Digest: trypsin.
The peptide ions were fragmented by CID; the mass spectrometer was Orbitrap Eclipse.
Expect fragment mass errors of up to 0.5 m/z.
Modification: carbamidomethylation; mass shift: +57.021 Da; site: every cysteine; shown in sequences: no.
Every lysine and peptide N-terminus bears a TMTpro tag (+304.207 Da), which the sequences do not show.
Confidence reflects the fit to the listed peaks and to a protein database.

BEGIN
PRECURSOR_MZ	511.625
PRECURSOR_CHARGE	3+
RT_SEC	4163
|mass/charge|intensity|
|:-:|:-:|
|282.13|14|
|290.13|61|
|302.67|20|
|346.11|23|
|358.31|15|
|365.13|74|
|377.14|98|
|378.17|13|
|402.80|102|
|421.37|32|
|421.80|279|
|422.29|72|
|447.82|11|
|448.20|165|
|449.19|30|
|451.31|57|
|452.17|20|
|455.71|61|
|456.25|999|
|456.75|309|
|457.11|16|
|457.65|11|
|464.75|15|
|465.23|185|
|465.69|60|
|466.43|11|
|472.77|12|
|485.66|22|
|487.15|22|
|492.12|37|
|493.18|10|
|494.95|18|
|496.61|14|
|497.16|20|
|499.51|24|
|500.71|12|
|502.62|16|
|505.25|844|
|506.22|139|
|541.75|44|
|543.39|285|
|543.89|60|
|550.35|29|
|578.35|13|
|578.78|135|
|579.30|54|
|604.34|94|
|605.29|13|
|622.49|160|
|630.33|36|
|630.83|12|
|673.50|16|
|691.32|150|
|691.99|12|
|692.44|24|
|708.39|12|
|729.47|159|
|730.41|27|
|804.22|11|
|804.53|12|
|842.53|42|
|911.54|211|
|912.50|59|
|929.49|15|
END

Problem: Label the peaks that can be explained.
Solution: 290.13 is y2 | 377.14 is y3 | 448.20 is y4 | 505.25 is y5 | 604.34 is y6 | 302.67 is y6²⁺ | 691.32 is y7 | 346.11 is y7²⁺ | 402.80 is y8²⁺ | 630.33 is b3 | 729.47 is b4 | 842.53 is b5 | 421.80 is b5²⁺ | 465.23 is b6²⁺ | 543.39 is b8²⁺ | 578.78 is b9²⁺ | 622.49 is b10²⁺ | 487.15 is y5-H2O | 911.54 is b6-H2O | 456.25 is b6-H2O²⁺ | 378.17 is y3 M+1 | 449.19 is y4 M+1 | 506.22 is y5 M+1 | 605.29 is y6 M+1 | 730.41 is b4 M+1 | 912.50 is b6-H2O M+1

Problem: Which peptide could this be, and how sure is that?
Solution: VPEVISVGASDR, probability 0.99

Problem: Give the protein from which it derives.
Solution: Alkaline serine exoprotease A (KY5_0516c, A0A291Q224), residues 306 to 317.